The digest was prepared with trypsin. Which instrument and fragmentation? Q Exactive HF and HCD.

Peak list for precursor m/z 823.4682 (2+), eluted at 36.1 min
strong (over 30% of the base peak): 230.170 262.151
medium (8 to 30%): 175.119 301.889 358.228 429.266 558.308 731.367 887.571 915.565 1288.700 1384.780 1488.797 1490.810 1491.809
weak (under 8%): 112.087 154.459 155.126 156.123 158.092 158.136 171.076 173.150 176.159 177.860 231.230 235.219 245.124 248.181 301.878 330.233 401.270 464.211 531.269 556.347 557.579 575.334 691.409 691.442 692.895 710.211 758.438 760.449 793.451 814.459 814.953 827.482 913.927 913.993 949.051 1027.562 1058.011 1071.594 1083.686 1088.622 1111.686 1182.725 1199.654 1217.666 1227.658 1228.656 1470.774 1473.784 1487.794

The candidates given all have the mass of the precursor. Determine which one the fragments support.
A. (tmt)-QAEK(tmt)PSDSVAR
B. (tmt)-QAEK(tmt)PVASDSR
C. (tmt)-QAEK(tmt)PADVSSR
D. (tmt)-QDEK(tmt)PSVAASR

Best fit: B

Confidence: 99%
Peak annotations: 112.087 -> imm R-NH3 | 158.092 -> y1-NH3 | 175.119 -> y1 | 230.170 -> whole tag | 245.124 -> y2-NH3 | 262.151 -> y2 | 330.233 -> a1 | 358.228 -> b1 | 401.270 -> a2 | 429.266 -> b2 | 464.211 -> y4 | 556.347 -> b6++ | 558.308 -> b3 | 692.895 -> b9++ | 731.367 -> y7 | 814.459 -> precursor-H2O++ | 814.953 -> precursor-NH3++ | 887.571 -> a4 | 915.565 -> b4 | 1071.594 -> y8-NH3 | 1083.686 -> a6 | 1088.622 -> y8 | 1111.686 -> b6 | 1182.725 -> b7 | 1199.654 -> y9-H2O | 1217.666 -> y9 | 1288.700 -> y10 | 1384.780 -> b9